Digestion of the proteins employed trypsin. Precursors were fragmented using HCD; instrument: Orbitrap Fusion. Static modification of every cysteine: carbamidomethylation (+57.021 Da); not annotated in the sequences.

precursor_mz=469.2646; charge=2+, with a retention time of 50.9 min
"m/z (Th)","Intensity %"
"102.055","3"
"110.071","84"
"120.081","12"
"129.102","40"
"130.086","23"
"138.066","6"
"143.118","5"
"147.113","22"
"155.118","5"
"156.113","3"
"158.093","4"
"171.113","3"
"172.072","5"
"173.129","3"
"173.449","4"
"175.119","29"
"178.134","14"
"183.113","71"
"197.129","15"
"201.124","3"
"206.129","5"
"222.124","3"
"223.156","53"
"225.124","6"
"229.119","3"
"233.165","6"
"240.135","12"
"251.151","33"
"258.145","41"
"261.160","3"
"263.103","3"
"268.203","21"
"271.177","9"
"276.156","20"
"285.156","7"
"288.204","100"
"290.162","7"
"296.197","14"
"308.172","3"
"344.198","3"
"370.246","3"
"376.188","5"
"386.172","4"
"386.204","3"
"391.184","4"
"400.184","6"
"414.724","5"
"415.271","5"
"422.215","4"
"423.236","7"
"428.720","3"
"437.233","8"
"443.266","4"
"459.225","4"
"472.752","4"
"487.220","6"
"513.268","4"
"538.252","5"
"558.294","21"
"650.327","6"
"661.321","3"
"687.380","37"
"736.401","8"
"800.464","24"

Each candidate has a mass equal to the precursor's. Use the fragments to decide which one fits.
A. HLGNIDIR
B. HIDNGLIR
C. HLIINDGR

A, peptide HLGNIDIR.

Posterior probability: 99%
Peaks accounted for:
mz,ion
288.204,y2
110.071,imm(H)
223.156,a2
687.380,y6
251.151,b2
175.119,y1
800.464,y7
271.177,y2-NH3
285.156,internal-LGN
290.162,b3-H2O
400.184,internal-GNID
650.327,b6
143.118,internal-LG-CO
172.072,internal-GN
158.093,y1-NH3
422.215,b4
229.119,internal-ID
201.124,internal-ID-CO
344.198,y6++
308.172,b3
386.204,y3-NH3
171.113,internal-LG